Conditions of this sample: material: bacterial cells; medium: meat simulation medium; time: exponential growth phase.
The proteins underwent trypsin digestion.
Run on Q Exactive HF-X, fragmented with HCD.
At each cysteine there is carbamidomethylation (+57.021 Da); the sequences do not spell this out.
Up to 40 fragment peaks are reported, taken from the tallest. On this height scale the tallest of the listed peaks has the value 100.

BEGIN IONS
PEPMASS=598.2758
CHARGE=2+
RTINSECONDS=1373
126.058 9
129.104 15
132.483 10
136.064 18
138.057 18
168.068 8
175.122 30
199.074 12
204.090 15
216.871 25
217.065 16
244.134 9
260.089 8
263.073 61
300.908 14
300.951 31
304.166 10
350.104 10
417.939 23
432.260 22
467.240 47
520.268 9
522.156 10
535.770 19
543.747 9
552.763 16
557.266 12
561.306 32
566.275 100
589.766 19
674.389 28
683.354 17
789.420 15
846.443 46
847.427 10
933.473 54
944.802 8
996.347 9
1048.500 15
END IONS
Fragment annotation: y1+ = 175.122, y2+ = 304.166, y3+ = 432.260, y4+ = 561.306, y5+ = 674.389, y6+ = 789.420, y7+ = 846.443, y8+ = 933.473, y8++ = 467.240, y9+ = 1048.500, b2+ = 263.073, b3+ = 350.104, b5+ = 522.156, b2-CH4SO+ = 199.074, precursor-CH4SO++ = 566.275, precursor-NH3++ = 589.766, int DSG = 260.089
Candidate peptides:
- M[Oxidation]DSGDIEKER: secure
Modified residues: oxidation on M1 | Formula: C46H78N14O21S | Calculated mass: 1194.5187 Da | Mass error: +15.4 ppm | Cleavages seen: 9 of 9 | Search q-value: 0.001 | Species: Carnobacterium maltaromaticum | Observed mass: 1194.537 Da | Cleavage: one end was not made by the enzyme | Order not shown by the fragments: none